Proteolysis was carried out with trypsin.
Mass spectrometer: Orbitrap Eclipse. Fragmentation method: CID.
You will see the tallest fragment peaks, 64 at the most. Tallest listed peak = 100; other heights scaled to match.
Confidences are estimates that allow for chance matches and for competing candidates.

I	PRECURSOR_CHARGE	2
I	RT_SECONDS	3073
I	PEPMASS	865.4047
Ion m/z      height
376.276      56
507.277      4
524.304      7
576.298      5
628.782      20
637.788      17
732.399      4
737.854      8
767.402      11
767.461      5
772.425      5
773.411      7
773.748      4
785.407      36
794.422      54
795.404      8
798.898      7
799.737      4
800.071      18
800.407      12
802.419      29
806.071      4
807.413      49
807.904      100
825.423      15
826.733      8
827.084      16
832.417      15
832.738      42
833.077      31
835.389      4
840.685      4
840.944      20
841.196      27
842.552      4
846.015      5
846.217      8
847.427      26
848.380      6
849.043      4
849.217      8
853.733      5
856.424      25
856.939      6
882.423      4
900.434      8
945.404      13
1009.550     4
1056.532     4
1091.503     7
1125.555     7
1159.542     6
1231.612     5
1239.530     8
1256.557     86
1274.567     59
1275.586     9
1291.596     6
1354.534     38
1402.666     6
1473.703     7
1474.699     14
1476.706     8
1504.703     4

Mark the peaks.
y1 376.28
y4 785.41
y5 900.43
y6 1056.53
b2 507.28
b5 945.40
b8 1354.53
y4-H2O 767.40
y5-H2O 882.42
y7-H3PO4 1125.56
b3-H3PO4 576.30
b4-H3PO4 732.40
b5-H3PO4 847.43
b8-H3PO4 1256.56
b8-H3PO4^2 628.78

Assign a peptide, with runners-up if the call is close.
[TMT6plex]-YNS[Phospho]RDYMDK[TMT6plex], 99%

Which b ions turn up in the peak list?
b2, b5 and b8.

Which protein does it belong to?
Ran-binding protein, putative (PF3D7_1353400, Q8IDG6), residues 61 to 69.